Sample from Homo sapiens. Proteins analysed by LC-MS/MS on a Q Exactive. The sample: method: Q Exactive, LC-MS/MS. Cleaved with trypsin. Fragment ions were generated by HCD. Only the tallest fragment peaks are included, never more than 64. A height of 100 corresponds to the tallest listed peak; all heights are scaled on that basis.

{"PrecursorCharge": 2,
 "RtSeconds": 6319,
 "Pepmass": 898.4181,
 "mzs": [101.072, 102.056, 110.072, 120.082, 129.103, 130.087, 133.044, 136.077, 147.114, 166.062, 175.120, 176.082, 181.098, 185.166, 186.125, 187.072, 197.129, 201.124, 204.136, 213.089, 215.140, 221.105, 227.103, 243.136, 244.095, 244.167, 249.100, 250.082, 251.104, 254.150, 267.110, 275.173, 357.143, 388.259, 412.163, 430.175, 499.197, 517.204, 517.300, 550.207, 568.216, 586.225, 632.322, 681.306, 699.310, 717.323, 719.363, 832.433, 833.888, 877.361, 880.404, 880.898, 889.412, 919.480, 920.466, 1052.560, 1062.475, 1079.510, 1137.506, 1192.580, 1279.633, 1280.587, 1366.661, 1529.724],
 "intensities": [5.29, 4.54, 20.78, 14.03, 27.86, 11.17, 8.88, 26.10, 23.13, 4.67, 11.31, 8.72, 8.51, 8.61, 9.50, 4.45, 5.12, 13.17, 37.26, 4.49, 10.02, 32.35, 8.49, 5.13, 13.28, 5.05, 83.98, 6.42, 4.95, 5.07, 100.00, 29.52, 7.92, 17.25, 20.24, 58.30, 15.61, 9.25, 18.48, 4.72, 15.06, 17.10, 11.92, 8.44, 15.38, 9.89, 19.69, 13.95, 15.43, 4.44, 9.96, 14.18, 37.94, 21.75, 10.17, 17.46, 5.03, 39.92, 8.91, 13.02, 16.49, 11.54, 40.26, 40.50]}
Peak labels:
ion	m/z
a1	102.056
imm(H)	110.072
y1-18	129.103
y1-17	130.087
imm(C(cam))	133.044
imm(Y)	136.077
y1	147.114
y2-18	186.125
int. SL	201.124
y2	204.136
int. Q[Deamidated]L-28	215.140
int. Q[Deamidated]L	243.136
b2-18	249.100
int. YS	251.104
b2	267.110
y3	275.173
y4	388.259
b3-18	412.163
b3	430.175
b4-18	499.197
b4	517.204
y5	517.300
b5-18	586.225
y6	632.322
b6-18	699.310
b6	717.323
y7	719.363
y8	832.433
y15^2+	833.888
b7	877.361
p-18^2+	889.412
y9	919.480
y10-17	1062.475
y10	1079.510
y11	1192.580
y12	1279.633
y13	1366.661
y14	1529.724
Sequence: EHYSSLC[Carbamidomethyl]SLSDQ[Deamidated]LAGK (very high)
Theoretical neutral mass: 1794.8094 Da | Explained intensity: 78% | Source protein: Metalloreductase STEAP3 (STEAP3, Q658P3) | Location: 94-109 | Taxon: Homo sapiens | Observed mass: 1794.822 Da | Stretches of unproven order: none